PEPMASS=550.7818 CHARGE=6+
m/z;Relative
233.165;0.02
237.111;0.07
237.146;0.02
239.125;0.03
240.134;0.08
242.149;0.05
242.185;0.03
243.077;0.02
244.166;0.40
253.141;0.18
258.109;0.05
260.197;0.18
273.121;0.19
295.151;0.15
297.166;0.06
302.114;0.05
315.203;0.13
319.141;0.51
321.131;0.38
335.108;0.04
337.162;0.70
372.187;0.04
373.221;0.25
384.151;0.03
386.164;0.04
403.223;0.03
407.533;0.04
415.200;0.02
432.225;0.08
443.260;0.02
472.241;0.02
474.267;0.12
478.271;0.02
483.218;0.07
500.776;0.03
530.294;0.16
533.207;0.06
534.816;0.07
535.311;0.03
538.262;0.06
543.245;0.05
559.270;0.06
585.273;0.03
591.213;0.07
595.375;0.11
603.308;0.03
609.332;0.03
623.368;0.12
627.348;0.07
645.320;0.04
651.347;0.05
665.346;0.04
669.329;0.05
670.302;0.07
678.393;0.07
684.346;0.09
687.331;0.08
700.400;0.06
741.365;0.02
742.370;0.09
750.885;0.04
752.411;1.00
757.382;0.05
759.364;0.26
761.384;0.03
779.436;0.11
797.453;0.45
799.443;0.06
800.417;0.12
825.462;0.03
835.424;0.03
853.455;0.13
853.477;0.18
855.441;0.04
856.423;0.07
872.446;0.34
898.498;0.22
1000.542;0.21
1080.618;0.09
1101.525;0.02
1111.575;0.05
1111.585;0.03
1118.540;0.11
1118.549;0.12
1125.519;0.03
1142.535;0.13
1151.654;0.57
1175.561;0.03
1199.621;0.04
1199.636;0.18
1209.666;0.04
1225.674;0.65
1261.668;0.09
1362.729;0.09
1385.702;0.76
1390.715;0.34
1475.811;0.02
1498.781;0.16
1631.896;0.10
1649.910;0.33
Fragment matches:
- y2, 244.166
- int(GEA), 258.109
- int(SAN), 273.121
- b3-NH3, 302.114
- y3, 315.203
- b3, 319.141
- int(SANV), 372.187
- int(GEAQ), 386.164
- b4-NH3, 415.200
- b4, 432.225
- y4, 443.260
- int(LKDD), 472.241
- y9++, 500.776
- y5, 530.294
- y6, 645.320
- y13-H2O++, 684.346
- y7, 759.364
- y8, 872.446
- y9, 1000.542
- b10-NH3, 1101.525
- y10-NH3, 1111.575
- b10, 1118.549
- y11, 1199.636
- y13, 1385.702
- y14, 1498.781
Best candidate: NGFIQSLKDDPSQSANVLGEAQKLNDSQAPK (confidence 99%)
Precursor error: +1.3 ppm
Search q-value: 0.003
Protein match: Immunoglobulin G-binding protein A (spa, P38507)
Measured neutral mass: 3298.647 Da

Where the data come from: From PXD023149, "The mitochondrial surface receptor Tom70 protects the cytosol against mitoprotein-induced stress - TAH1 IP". This sample is of Saccharomyces cerevisiae origin. The digestion used trypsin. MS instrument: Q Exactive HF. The software merged each recognised isotope cluster into one peak at charge 1.